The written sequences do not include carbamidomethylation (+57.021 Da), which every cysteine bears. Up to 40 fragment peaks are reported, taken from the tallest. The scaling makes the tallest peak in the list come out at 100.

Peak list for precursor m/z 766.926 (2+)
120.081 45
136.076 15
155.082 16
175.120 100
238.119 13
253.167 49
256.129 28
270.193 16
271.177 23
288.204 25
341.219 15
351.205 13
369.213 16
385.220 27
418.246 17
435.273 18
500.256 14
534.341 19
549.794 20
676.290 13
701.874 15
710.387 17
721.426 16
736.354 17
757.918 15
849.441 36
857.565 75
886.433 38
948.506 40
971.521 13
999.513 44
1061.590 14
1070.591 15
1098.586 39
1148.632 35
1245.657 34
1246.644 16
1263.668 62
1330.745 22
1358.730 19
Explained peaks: {"175.12": "y1 +R", "288.20": "y2 +I", "435.27": "y3 +F", "534.34": "y4 +V", "857.57": "y7 +PLI", "1148.63": "y9 +CM", "1263.67": "y10 +D", "710.39": "y11++ +R", "270.19": "b2 +LR", "385.22": "b3 +D", "676.29": "b5 +CM", "886.43": "b7 +PL", "999.51": "b8 +I", "500.26": "b8++", "1098.59": "b9 +V", "549.79": "b9++", "1245.66": "b10 +F", "1358.73": "b11 +I", "271.18": "y2-NH3", "418.25": "y3-NH3", "1246.64": "y10-NH3", "701.87": "y11-NH3++", "253.17": "b2-NH3", "971.52": "a8", "1070.59": "a9", "1330.75": "a11", "757.92": "precursor-H2O++", "120.08": "immonium F"}
Best candidate: LRDCMPLIVFIR
Posterior probability: 99%
Modifications: only the fixed ones; Calculated mass: 1531.8367 Da; Intensity explained: 78%; Cleavages seen: 9 of 11; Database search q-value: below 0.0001; Species: Gibberella zeae; Neutral mass: 1531.837 Da; Residues whose order the peaks leave open: C4-M5, P6-L7

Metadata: Species of origin: Fusarium graminearum. Experimental condition: extract: stress granule-enriched fraction. Digestion of the proteins employed trypsin. Spectra from Q Exactive.